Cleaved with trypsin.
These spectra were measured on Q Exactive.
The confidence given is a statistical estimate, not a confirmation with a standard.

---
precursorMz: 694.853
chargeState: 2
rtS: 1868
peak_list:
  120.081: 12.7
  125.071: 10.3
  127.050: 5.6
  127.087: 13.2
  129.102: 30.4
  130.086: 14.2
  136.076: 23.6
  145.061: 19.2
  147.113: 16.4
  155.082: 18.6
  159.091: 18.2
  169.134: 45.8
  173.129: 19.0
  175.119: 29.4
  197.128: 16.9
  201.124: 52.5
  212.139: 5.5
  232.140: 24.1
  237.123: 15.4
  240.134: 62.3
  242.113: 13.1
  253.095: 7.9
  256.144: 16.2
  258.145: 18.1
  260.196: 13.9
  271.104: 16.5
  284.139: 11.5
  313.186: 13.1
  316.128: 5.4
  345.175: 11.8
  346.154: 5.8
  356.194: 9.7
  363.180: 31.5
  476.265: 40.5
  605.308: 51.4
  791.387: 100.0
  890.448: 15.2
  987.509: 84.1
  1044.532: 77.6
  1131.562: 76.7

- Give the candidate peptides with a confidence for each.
  GSLSGPVWEIMGR
How sure: 99%

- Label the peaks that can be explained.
  127.050 → b2-18
127.087 → internal-GP-28
145.061 → b2
155.082 → internal-GP
159.091 → immonium W
169.134 → internal-PV-28
173.129 → internal-SL-28
175.119 → y1
197.128 → internal-PV
201.124 → internal-SL
232.140 → y2
240.134 → b3-18
242.113 → internal-SGP
258.145 → b3
316.128 → internal-WE
345.175 → b4
346.154 → y3-17
363.180 → y3
476.265 → y4
605.308 → y5
791.387 → y6
890.448 → y7
987.509 → y8
1044.532 → y9
1131.562 → y10

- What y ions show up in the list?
  y1, y2, y3, y4, y5, y6, y7, y8, y9 and y10.